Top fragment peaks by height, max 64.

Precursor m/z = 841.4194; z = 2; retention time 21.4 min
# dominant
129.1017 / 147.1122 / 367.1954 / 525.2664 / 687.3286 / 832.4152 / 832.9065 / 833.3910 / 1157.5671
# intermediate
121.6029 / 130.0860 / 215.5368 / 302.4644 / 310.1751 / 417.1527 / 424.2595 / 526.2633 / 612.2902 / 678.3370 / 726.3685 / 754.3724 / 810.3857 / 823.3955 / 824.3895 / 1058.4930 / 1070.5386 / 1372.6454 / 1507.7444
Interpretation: GSSHSRPTTFVGTGYK - probable, 90%
Mass error: +1.3 ppm; Backbone bonds with an ion: 7 of 15; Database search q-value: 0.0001; Species: Nasonia vitripennis; Observed mass: 1680.824 Da
Fragment matches: 129.1017 (y1-18), 130.0860 (y1-17), 147.1122 (y1), 310.1751 (y2), 367.1954 (y3), 525.2664 (y5), 612.2902 (b6), 754.3724 (y7-17), 810.3857 (b8), 832.4152 (precursor-18^2), 832.9065 (precursor-17^2), 1058.4930 (b10), 1070.5386 (y10), 1157.5671 (b11), 1372.6454 (b14)

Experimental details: The sample analysed here came from Nasonia vitripennis. The digesting enzyme was trypsin. The instrument in this experiment was Q Exactive HF.